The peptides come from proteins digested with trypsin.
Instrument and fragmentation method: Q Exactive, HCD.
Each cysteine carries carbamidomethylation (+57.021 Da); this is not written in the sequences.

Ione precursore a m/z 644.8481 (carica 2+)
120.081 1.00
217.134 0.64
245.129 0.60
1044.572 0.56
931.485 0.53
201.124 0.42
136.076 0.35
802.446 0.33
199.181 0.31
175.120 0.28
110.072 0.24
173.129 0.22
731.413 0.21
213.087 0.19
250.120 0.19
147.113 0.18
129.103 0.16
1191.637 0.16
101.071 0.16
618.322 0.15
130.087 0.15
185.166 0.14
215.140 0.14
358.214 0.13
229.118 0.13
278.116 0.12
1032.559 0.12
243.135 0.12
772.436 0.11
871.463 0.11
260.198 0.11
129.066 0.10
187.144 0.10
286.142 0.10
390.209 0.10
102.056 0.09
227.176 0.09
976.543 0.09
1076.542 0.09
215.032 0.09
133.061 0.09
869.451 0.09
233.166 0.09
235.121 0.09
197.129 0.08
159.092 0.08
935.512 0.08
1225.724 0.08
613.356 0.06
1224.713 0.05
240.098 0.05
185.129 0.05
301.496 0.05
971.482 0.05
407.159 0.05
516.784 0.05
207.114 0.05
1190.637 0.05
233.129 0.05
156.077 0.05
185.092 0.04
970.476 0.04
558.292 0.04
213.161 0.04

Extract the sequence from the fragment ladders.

The precursor's neutral mass is 1287.682 Da, given m/z 644.8481 and charge 2+.

y series from the C-terminal end, starting value H2O + H+ (19.018):
y1 175.120: +156.102 = R
y? 618.322: +443.202 = an open gap
y? 731.413: +113.091 = L/I
y? 802.446: +71.033 = A
y? 931.485: +129.039 = E
y? 1044.572: +113.087 = L/I
y? 1191.637: +147.065 = F
MH+ - last y ion: 97.05 = P

b series, reading in from the N-terminus, initial value a proton (1.007):
b2 245.129: +244.122 = a gap that could be F + P, or L/I + M
b3 358.214: +113.085 = L/I
b5 558.292: +200.078 = a gap that could be A + E

That gives PFLEAL(443.202 Da)R; these steps do not settle the rest. L is written for L/I.

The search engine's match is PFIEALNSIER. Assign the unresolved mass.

The gap of 443.202 is NSIE, calculated 443.202.
Its calculated mass is 1287.682 Da, and the precursor gives 1287.682.

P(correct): 0.99
Assignments: {"Imm-E": 102.056, "Imm-F": 120.081, "internal-SI-CO": 173.129, "y1": 175.120, "internal-AL": 185.129, "internal-SI": 201.124, "internal-IE-CO": 215.140, "a2": 217.134, "internal-IE": 243.135, "b2": 245.129, "b3": 358.214, "b5": 558.292, "y5": 618.322, "y6": 731.413, "y7": 802.446, "y8": 931.485, "y9": 1044.572, "y10": 1191.637}